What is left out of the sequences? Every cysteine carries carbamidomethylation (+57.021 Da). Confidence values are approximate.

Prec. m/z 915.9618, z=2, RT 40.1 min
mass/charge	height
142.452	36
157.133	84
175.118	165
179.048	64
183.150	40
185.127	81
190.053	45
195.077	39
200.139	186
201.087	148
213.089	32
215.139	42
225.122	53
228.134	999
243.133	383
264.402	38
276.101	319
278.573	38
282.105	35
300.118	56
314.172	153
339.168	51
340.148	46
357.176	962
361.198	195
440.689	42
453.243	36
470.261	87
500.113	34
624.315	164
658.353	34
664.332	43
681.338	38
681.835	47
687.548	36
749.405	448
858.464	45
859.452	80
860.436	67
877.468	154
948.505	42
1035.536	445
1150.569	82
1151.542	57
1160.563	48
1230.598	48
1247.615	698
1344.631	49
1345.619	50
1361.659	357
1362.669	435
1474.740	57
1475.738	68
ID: (+43.01)-AIEINPDSAQPYKWR - secure
Formula: C82H123N23O25
Theoretical neutral mass: 1829.9060 Da
Precursor error: +1.6 ppm
Matched intensity: 80%
Bonds covered: 11 of 14
Order not shown by the fragments: A1-I2, P11-K13
Explained peaks: y_1 = 175.118, a_2 = 200.139, int(PD) = 213.089, int(IE-CO) = 215.139, int(IE-H2O) = 225.122, b_2 = 228.134, int(IE) = 243.133, int(PDS) = 300.118, b_3-H2O = 339.168, b_3 = 357.176, y_2 = 361.198, b_4 = 470.261, y_10++ = 624.315, b_6-NH3 = 664.332, y_11++ = 681.338, y_11++ iso1 = 681.835, y_5 = 749.405, y_6-NH3 = 860.436, y_6 = 877.468, y_7 = 948.505, y_8 = 1035.536, y_9 = 1150.569, y_10-NH3 = 1230.598, y_10 = 1247.615, y_11-NH3 = 1344.631, y_11 = 1361.659, y_11 iso1 = 1362.669, y_12 = 1474.740, y_12 iso1 = 1475.738

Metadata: In terms of species, the sample is from Homo sapiens. Conditions of this sample: material: lung tissue; clinical group: lung squamous cell carcinoma tumor; method: label-free LC-MS/MS, Q Exactive, basic reversed-phase fractionation; fraction: bRPLC fraction 09. Digested with trypsin. These are HCD spectra.